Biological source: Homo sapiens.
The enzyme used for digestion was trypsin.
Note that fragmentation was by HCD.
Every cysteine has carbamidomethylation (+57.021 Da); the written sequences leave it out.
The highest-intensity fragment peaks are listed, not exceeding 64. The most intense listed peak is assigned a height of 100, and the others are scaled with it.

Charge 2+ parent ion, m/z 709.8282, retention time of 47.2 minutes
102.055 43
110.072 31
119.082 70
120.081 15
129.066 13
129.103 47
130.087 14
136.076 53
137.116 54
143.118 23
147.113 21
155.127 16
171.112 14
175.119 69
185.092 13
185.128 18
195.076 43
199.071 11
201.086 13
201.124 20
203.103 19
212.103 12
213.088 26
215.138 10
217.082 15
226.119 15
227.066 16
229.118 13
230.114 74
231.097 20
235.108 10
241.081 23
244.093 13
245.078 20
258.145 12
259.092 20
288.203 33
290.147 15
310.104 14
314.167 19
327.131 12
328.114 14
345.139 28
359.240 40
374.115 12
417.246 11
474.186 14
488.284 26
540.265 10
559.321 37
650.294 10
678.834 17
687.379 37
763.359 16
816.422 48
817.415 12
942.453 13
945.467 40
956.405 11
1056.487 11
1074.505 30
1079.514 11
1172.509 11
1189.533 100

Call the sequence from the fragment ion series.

The precursor m/z of 709.8282 at charge 2+ translates to a neutral mass of 1417.642 Da.

We read the y series from the C-terminus, starting from water plus a proton (19.018):
y1 175.119: +156.101 = R
y2 288.203: +113.084 = L/I
y3 359.240: +71.037 = A
y4 488.284: +129.044 = E
y5 559.321: +71.037 = A
y6 687.379: +128.058 = Q
y7 816.422: +129.043 = E
y8 945.467: +129.045 = E
y9 1074.505: +129.038 = E
y10 1189.533: +115.028 = D
Interval from the last y ion to the full peptide (MH+): 229.12 = a gap, perhaps Q + T

The b series goes from the N-terminus, and its starting value is a proton (1.007):
b2 230.114: +229.107 = a gap, perhaps Q + T
b3 345.139: +115.025 = D
b4 474.186: +129.047 = E

Partial sequence: [229.107]DEEEQAEALR. L is written for L/I.

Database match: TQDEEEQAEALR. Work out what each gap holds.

Gap 229.107 -> TQ (229.106)
The whole peptide comes to 1417.632 Da, against 1417.642 measured.

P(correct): 99%
Interpreted peaks: y1 at 175.12; y2 at 288.20; y3 at 359.24; y4 at 488.28; y5 at 559.32; y6 at 687.38; y7 at 816.42; y8 at 945.47; y9 at 1074.51; y10 at 1189.53; b2 at 230.11; b3 at 345.14; b4 at 474.19; y10-NH3 at 1172.51; y11-H2O++ at 650.29; b2-H2O at 212.10; b2-NH3 at 213.09; b3-H2O at 327.13; b3-NH3 at 328.11; internal-AL at 185.13; internal-AE at 201.09; internal-DE-CO at 217.08; internal-DE-H2O at 227.07; internal-EE-CO at 231.10; internal-EE-H2O at 241.08; internal-QD at 244.09; internal-DE at 245.08; internal-EE at 259.09; immonium E at 102.06